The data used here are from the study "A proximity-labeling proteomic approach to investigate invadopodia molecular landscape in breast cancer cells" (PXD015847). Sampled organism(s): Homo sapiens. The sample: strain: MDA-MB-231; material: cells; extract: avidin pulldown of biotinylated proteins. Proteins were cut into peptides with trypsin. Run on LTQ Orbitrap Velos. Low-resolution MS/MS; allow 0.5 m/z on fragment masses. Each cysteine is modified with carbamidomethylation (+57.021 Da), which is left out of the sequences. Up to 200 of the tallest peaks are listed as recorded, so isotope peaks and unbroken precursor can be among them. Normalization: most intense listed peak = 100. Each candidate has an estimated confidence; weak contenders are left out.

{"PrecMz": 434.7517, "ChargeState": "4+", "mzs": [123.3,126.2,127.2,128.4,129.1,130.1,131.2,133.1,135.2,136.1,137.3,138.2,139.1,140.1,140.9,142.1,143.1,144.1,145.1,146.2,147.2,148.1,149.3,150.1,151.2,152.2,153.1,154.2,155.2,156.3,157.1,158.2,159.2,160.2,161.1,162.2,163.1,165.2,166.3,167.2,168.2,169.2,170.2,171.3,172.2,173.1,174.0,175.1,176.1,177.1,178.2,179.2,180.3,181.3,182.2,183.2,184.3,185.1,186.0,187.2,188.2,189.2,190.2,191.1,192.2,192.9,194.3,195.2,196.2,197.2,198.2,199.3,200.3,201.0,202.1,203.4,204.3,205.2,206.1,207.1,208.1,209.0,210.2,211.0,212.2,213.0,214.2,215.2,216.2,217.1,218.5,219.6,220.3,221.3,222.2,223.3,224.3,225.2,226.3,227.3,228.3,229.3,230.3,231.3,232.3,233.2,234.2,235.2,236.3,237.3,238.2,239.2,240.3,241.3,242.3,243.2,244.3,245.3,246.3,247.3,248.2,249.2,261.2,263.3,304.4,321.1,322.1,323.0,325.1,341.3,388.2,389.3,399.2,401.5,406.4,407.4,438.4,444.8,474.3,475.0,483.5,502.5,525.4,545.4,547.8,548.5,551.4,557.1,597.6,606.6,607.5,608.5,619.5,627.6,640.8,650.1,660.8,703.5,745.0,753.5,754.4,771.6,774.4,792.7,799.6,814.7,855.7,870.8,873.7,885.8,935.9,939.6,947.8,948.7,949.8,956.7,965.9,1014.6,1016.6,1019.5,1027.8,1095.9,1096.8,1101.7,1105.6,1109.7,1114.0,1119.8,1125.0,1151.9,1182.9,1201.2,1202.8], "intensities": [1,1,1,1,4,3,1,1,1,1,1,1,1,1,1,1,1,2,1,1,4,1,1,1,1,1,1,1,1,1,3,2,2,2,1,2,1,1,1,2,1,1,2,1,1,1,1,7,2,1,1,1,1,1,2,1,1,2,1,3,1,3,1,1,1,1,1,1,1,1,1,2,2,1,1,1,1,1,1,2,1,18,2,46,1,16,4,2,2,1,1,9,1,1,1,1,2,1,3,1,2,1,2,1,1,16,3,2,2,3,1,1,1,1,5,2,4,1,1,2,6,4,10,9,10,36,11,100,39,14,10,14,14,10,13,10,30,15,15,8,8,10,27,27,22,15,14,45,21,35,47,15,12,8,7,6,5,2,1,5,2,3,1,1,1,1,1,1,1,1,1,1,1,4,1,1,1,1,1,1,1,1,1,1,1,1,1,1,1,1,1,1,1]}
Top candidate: QVAVRPQSVFVSPPPK [99%]
Mods: none | Mass error: -0.2 ppm | Bonds covered: 7 of 15 | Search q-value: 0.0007 | Protein's organism: Homo sapiens | Measured neutral mass: 1734.978 Da
Labelled peaks: 129.1: y(1)-H2O, 147.2: y(1), 200.3: a(2), 226.3: y(2)-H2O, 244.3: y(2), 263.3: y(5)²⁺, 341.3: y(3), 438.4: y(4), 474.3: b(9)-H2O²⁺ or y(13)-H2O³⁺, 483.5: b(9)²⁺, 525.4: y(5), 547.8: b(10)-H2O²⁺, 557.1: b(10)²⁺, 597.6: b(11)-H2O²⁺, 606.6: b(11)²⁺, 607.5: y(6)-NH3, 608.5: y(6)-NH3 13C, 650.1: b(12)²⁺, 753.5: y(7)-H2O, 771.6: y(7)